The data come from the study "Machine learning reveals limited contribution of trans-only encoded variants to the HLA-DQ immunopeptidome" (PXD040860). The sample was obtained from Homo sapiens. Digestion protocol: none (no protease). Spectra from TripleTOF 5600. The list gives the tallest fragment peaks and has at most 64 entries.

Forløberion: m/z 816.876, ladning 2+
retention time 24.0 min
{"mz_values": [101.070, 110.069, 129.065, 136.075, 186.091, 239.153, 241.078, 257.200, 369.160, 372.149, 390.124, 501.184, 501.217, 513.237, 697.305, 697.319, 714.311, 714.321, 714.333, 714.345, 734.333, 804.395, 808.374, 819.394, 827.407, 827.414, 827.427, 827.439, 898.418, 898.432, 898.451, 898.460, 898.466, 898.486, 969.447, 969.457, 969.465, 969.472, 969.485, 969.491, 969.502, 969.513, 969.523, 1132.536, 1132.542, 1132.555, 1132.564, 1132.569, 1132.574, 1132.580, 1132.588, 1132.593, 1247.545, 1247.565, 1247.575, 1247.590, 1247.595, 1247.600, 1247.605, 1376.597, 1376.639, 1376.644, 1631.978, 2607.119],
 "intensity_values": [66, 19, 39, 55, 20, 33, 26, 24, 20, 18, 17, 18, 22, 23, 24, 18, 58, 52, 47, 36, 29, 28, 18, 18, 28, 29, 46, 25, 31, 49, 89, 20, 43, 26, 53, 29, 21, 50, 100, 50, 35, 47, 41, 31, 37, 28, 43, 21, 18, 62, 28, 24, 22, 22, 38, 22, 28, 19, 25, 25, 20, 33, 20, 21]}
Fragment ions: 101.070 a2, 129.065 b2, 136.075 immonium Y, 501.184 b5, 697.305 y5-NH3, 714.321 y5, 734.333 b13++, 808.374 precursor-NH3++, 827.407 y6, 898.451 y7, 969.485 y8, 1132.542 y9, 1247.565 y10, 1376.597 y11
Putative peptide: AGQEDYAAIRDNYF (99%)
Calculated monoisotopic mass: 1631.7216 Da | Share of listed intensity explained: 28% | Bonds covered: 9 of 13 | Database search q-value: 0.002 | Order taken from the database: A1-G2, R10-Y13